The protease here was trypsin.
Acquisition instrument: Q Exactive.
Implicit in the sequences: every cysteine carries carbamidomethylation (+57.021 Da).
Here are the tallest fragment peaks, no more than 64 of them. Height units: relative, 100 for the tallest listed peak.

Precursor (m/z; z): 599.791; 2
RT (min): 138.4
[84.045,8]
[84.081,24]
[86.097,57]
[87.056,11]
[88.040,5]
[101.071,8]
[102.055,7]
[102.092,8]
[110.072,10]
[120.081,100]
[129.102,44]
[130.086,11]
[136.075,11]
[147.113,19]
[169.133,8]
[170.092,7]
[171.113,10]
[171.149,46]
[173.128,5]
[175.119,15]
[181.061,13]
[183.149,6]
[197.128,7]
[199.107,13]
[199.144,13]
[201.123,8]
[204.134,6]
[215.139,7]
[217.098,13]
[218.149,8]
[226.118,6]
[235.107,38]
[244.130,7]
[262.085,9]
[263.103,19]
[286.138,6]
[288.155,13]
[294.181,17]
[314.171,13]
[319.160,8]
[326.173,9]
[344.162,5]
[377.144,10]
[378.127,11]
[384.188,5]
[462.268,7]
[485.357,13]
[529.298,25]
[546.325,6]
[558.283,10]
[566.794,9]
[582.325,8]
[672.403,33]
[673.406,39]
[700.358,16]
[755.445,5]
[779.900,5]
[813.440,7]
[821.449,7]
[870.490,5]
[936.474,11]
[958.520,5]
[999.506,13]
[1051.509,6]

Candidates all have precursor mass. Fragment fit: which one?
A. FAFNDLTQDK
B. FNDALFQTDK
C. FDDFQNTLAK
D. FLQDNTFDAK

C, FDDFQNTLAK.

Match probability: 99%
Interpreted peaks: Imm-Q-NH3 (84.045), Imm-K-NH3 (84.081), Imm-L/I (86.097), Imm-N (87.056), Imm-D (88.040), Imm-Q (101.071), Imm-F (120.081), y1-H2O (129.102), y1-NH3 (130.086), y1 (147.113), y2-NH3 (201.123), y2 (218.149), a2 (235.107), b2 (263.103), b3 (378.127), y5-NH3 (529.298), y5 (546.325), y7 (821.449), y8 (936.474), y9 (1051.509)